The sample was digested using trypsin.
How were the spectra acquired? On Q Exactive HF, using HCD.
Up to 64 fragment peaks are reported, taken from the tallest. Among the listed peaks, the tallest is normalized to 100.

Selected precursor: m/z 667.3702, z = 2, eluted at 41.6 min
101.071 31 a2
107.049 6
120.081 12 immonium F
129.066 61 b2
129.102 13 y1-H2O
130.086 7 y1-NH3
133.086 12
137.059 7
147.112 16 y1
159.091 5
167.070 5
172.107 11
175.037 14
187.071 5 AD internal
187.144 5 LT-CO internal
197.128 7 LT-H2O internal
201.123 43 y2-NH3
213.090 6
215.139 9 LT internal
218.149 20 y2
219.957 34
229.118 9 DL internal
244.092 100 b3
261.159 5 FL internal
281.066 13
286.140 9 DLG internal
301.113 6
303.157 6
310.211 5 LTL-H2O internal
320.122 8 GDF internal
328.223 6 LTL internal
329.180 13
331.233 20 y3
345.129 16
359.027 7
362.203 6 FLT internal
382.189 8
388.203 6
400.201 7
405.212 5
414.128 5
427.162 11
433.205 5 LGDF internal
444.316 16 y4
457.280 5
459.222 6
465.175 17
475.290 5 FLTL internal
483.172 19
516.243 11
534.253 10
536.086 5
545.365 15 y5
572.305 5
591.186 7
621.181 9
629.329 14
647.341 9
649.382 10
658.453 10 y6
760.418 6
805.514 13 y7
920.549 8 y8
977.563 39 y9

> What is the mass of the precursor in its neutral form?
The value is 1332.726 Da, the product of (m/z − 1.00728) and 2.

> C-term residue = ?
K, lysine.

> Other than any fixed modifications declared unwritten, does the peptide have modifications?
No modification to report.

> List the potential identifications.
  GADLGDFLTLLAK (0.99)

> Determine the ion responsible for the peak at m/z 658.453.
The ion at m/z 658.453 is y6, corresponding to the last 6 residues (LTLLAK), charge 1+.